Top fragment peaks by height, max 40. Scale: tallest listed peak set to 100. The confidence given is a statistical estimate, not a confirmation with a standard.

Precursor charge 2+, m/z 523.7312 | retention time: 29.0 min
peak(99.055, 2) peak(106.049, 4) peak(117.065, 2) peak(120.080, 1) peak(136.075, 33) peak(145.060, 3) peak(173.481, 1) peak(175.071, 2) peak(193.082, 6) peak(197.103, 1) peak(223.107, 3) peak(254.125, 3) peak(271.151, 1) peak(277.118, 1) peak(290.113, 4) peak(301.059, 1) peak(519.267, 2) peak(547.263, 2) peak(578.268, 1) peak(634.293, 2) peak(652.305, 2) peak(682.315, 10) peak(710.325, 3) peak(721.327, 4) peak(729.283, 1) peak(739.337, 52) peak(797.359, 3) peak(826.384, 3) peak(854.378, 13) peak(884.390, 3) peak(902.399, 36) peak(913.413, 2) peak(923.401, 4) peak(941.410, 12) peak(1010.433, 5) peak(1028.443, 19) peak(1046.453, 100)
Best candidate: GSYGGRFESS (0.99)
Mods: none | Elemental formula: C44H63N13O17 | Precursor error: +1.3 ppm | Bond coverage: 6 of 9 | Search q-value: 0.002 | Source protein: DBIRD complex subunit ZNF326 (ZNF326, Q5BKZ1) | Location: 105-114
Fragment matches: y1+ at 106.049, a2+ at 117.065, Imm-F at 120.080, Imm-Y at 136.075, b2+ at 145.060, y2-H2O+ at 175.071, y2+ at 193.082, internal-GGR at 271.151, internal-FE at 277.118, b3-H2O+ at 290.113, b6+ at 578.268, y6+ at 682.315, y7-H2O+ at 721.327, y7+ at 739.337, a8+ at 826.384, b8+ at 854.378, y8-H2O+ at 884.390, y8+ at 902.399, a9+ at 913.413, b9-H2O+ at 923.401, b9+ at 941.410, precursor+ at 1046.453

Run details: Biological source: Homo sapiens. Sample conditions: run type: fraction series; strain: SK-N-MC expressing HLA-A*02:01; material: cells; health: Ewing sarcoma; treatment: untreated; extract: HLA class I peptides (bb7.2 immunoprecipitation); fraction: 10. Digestion: none; peptides measured without protease treatment. Instrument | Orbitrap Fusion.